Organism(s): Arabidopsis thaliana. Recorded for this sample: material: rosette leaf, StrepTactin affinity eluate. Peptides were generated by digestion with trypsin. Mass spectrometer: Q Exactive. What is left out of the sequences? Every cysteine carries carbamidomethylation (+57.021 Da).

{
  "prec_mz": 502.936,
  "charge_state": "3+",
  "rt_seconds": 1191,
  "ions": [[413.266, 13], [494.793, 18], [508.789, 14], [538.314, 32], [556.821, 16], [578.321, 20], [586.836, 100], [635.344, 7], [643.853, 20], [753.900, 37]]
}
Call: GYNPSYGARPLRR, probability 0.90
Molecular formula: C66H103N23O18 | Calculated monoisotopic mass: 1505.7851 Da | Intensity explained: 89% | Precursor neutral mass: 1505.786 Da | Specificity: one end was not made by the enzyme
Explained peaks: 413.266 y7++, 494.793 y8++, 538.314 y9++, 578.321 y10-NH3++, 586.836 y10++, 635.344 y11-NH3++, 643.853 y11++, 753.900 parent++